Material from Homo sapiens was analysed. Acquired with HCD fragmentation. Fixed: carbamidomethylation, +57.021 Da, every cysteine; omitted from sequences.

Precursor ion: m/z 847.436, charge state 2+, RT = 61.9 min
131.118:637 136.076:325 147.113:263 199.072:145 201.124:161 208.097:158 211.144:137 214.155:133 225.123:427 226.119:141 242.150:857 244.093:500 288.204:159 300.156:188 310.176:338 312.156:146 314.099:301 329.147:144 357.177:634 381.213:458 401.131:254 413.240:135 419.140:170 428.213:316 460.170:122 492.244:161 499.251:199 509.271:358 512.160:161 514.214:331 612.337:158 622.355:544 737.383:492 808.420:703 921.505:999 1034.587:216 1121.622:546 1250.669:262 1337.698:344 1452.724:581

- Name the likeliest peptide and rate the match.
  - LQDSESILADLQAYK - 99%

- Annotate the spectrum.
  y1 = 147.113; y2 = 310.176; y3 = 381.213; y4 = 509.271; y5 = 622.355; y6 = 737.383; y7 = 808.420; y8 = 921.505; y9 = 1034.587; y10 = 1121.622; y11 = 1250.669; y12 = 1337.698; y13 = 1452.724; b2 = 242.150; b3 = 357.177; y4-NH3 = 492.244; b2-NH3 = 225.123; a2 = 214.155; int SI = 201.124; int QD = 244.093; int LAD = 300.156; int ILAD = 413.240; int DSES = 419.140; int ADLQ = 428.213; int QDSE = 460.170; imm(Y) = 136.076

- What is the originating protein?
  CYFIP-related Rac1 interactor A (CYRIA, Q9H0Q0), residues 42 to 56.

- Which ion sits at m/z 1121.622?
  The ion y10 accounts for m/z 1121.622: the last 10 residues (SILADLQAYK), charge 1+.